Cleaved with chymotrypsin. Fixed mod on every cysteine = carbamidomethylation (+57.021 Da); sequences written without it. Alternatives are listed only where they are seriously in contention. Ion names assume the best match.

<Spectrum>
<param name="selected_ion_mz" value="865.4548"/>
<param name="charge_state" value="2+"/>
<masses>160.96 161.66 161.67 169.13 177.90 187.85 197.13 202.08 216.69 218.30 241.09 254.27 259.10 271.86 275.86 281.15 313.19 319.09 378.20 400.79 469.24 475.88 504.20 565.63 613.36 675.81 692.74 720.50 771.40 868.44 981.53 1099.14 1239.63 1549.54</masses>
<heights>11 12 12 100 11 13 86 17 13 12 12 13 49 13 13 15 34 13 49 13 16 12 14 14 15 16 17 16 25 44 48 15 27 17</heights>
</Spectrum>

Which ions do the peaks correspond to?
y2 +VY (281.15), y3 +P (378.20), b2 +SN (202.08), b3 +G (259.10), b5 +LP (469.24), b8 +SKS (771.40), b9 +P (868.44), b10 +I (981.53), b12 +EE (1239.63), b3-H2O (241.09), int. PSK (313.19)

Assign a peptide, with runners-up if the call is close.
1. SNGLPSKSPIEELPVY [0.99]

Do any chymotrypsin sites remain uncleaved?
Zero missed sites.

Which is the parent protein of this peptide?
SHSP domain-containing protein (CELE_Y55F3BR.6, A0A1I6CMC9), residues 14 to 29.

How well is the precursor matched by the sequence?
The expected m/z is 865.4540, making the error +0.9 ppm.

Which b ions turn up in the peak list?
b2, b3, b5, b8, b9, b10 and b12.